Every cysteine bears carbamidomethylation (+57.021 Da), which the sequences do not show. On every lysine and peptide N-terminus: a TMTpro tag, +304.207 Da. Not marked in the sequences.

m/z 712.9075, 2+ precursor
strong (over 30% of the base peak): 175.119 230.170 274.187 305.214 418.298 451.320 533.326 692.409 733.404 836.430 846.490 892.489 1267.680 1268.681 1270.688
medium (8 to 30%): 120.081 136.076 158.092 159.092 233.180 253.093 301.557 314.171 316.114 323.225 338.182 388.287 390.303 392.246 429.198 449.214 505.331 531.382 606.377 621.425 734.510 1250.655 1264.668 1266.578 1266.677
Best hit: LDAELIQYR
Confidence: 99%
Could also be: none in contention
Elemental formula: C58[13C]7H106N14[15N]2O19; Calculated monoisotopic mass: 1423.7996 Da; Mass error: +0.6 ppm; Matched intensity: 51%; Cleavages seen: 6 of 8; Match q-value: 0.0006; Protein match: Golgin B1 (Golgb1, G3V6A8); Residues: 2506-2514; Taxon: Rattus norvegicus; Order taken from the database: A3-E4, I6-Q7
Matched peaks: 892.489 is y7, 733.404 is b4, 175.119 is y1, 305.214 is cleaved tag, 418.298 is b1, 692.409 is y5, 533.326 is b2, 846.490 is b5, 158.092 is y1-NH3, 136.076 is imm. Y, 390.303 is a1, 338.182 is y2, 505.331 is a2, 429.198 is internal DAEL, 314.171 is internal AEL, 449.214 is y3-NH3, 316.114 is internal DAE

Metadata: Organism(s): Rattus norvegicus. Sample details: material: whole brain. The proteins had been digested by trypsin. Precursors were fragmented using HCD; instrument: Orbitrap Fusion.